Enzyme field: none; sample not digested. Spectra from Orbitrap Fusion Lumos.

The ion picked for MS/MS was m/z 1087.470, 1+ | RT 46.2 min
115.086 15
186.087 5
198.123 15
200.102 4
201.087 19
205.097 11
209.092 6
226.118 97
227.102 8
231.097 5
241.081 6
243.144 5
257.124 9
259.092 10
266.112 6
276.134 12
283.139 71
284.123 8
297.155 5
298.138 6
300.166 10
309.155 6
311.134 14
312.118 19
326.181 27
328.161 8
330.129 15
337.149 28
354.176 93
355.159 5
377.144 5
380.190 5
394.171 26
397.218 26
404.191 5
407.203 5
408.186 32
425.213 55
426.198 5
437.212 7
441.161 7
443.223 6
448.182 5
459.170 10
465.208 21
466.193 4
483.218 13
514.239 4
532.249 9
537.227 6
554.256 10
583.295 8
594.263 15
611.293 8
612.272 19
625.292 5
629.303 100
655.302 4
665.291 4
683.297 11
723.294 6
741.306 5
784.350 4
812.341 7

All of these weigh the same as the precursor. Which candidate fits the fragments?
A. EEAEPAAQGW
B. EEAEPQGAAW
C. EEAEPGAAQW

EEAEPQGAAW, option B.

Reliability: near certain
Peak identities: [(200.102, "int. GAA"), (205.097, "y1"), (231.097, "a2"), (257.124, "int. QGA"), (259.092, "b2"), (276.134, "y2"), (283.139, "int. PQG"), (298.138, "int. AEP"), (328.161, "int. QGAA"), (330.129, "b3"), (337.149, "int. EPQ-H2O"), (354.176, "int. PQGA"), (355.159, "int. EPQ"), (404.191, "y4"), (425.213, "int. PQGAA"), (426.198, "int. AEPQ"), (459.170, "b4"), (532.249, "y5"), (612.272, "y6-NH3"), (629.303, "y6"), (723.294, "b7-H2O"), (741.306, "b7"), (784.350, "a8"), (812.341, "b8")]